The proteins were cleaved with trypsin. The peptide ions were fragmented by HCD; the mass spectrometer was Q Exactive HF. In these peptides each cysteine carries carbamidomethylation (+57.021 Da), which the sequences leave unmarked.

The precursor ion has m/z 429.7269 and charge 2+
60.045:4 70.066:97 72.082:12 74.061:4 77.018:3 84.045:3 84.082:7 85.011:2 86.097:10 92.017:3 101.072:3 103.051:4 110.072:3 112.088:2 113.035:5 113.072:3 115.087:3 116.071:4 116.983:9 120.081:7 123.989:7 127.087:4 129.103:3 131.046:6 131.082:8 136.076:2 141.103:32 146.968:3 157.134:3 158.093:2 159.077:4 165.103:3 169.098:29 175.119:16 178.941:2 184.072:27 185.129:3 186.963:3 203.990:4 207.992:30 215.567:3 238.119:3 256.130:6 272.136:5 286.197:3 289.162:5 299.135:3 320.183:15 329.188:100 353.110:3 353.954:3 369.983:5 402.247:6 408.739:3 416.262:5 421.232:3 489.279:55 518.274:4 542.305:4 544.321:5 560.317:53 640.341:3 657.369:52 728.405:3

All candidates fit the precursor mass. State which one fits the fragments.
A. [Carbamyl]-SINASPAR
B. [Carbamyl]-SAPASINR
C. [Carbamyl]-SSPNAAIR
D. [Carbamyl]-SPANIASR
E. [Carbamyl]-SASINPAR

B

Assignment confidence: 0.90
What each peak is:
- 60.045: imm S
- 70.066: imm P
- 86.097: imm L/I
- 103.051: a1
- 112.088: imm R-NH3
- 131.046: b1
- 131.082: int. AS-CO
- 141.103: int. AP-CO
- 158.093: y1-NH3
- 159.077: int. AS
- 169.098: int. AP
- 175.119: y1
- 184.072: b2-H2O
- 238.119: int. PAS-H2O
- 256.130: int. PAS
- 272.136: y2-NH3
- 289.162: y2
- 299.135: b3
- 320.183: y6-H2O²⁺
- 329.188: y6²⁺
- 402.247: y3
- 489.279: y4
- 542.305: y5-H2O
- 560.317: y5
- 640.341: y6-NH3
- 657.369: y6
- 728.405: y7